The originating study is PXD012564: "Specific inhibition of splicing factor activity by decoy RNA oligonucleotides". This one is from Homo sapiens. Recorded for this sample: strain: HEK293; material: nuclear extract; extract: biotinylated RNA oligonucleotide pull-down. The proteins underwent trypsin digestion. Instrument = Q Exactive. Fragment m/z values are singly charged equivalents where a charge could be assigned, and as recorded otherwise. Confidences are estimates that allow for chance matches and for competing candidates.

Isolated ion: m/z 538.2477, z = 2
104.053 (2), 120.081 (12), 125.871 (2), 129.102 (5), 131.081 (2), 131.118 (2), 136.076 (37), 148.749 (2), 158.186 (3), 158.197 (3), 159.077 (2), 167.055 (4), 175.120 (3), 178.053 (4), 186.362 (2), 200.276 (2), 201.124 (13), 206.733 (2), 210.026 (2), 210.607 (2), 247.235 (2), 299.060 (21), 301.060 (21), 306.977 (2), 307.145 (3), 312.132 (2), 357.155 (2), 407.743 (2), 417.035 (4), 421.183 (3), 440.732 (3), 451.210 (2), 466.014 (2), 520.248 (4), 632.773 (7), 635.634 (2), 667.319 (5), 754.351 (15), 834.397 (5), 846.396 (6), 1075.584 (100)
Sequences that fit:
* TGYSFVNC(cam)K, confident, 99%
Mods: carbamidomethylation on C8; Calculated mass: 1074.4804 Da; Mass error: +0.4 ppm; Protein match: Elongation factor Ts, mitochondrial (TSFM, P43897); Residues: 57-65; Organism: Homo sapiens; Neutral mass: 1074.481 Da; Order taken from the database: T1-G2, C8-K9
Labelled peaks: y2 (307.145); y3 (421.183); y4 (520.248); y5 (667.319); y6 (754.351); b2 (159.077); y1-H2O (129.102); a2 (131.081); imm(F) (120.081); imm(Y) (136.076)